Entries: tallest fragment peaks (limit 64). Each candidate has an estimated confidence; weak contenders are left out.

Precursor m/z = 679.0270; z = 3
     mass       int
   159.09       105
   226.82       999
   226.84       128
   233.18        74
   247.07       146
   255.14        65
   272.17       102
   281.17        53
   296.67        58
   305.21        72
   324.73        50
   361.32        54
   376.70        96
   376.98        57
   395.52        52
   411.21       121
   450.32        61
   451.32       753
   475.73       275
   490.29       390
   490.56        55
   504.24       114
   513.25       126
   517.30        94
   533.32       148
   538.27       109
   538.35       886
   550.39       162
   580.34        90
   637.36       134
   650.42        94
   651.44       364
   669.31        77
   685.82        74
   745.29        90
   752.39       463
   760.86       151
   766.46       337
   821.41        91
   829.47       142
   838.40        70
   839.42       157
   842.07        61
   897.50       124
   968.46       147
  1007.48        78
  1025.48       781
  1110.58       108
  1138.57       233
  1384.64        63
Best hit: (+304.21)-GQFDSEGLMDLSK(+304.21) [99%]
PTMs: a TMTpro tag on the N-terminus and a TMTpro tag on K13 | Molecular formula: C76[13C]14H145N17[15N]4O29S | Error: +0.1 ppm | Bond coverage: 11 of 12 | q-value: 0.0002 | Observed mass: 2034.059 Da
Fragment assignments: y1 = 451.32; y2 = 538.35; y3 = 651.44; y4 = 766.46; y5 = 897.50; b2 = 490.29; b3 = 637.36; b4 = 752.39; b5 = 839.42; b6 = 968.46; b7 = 1025.48; b8 = 1138.57; b10 = 1384.64; b5-H2O = 821.41; b7-H2O = 1007.48; MD internal = 247.07; whole tag = 305.21

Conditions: Proteolysis was carried out with trypsin. Spectrometer: Orbitrap Fusion Lumos.